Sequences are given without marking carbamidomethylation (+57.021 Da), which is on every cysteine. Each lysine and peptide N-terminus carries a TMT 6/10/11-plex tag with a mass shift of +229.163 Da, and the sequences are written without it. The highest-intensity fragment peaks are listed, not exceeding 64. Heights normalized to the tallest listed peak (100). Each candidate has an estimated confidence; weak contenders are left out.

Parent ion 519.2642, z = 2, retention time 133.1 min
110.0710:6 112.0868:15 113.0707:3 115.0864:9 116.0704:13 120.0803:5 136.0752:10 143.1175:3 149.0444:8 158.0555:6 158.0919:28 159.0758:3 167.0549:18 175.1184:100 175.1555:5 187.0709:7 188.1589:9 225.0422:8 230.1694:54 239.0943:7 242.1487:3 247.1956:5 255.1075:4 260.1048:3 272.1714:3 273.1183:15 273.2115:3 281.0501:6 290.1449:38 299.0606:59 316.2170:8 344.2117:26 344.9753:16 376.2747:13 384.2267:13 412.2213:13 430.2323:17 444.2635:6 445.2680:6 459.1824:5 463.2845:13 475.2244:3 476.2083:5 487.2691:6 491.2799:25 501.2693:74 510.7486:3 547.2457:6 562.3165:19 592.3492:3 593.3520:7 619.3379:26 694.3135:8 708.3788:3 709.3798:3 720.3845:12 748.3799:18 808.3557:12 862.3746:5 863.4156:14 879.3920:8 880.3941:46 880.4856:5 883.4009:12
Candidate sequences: {"NFAGEDR": 0.98}
Modified residues: only the fixed ones; Elemental formula: C41[13C]4H69N12[15N]O15; Error: -0.2 ppm; Bonds covered: 6 of 6; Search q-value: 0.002; Organism: Chlamydomonas reinhardtii; Measured neutral mass: 1036.514 Da; Stretches of unproven order: none
Annotated peaks: immonium R-NH3 (112.0868) | immonium F (120.0803) | y1-NH3 (158.0919) | y1 (175.1184) | whole tag (230.1694) | y2-NH3 (273.1183) | y2 (290.1449) | a1 (316.2170) | b1 (344.2117) | y4-NH3 (459.1824) | a2 (463.2845) | y4 (476.2083) | b2 (491.2799) | precursor-NH3++ (510.7486) | y5 (547.2457) | b3 (562.3165) | b4 (619.3379) | y6 (694.3135) | a5 (720.3845) | b5 (748.3799)

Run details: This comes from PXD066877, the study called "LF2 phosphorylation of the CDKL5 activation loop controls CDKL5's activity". The sample originates from Chlamydomonas reinhardtii. Sample conditions: method: TMT 6-plex, Q Exactive Plus. Protease: trypsin. Precursors were fragmented using HCD.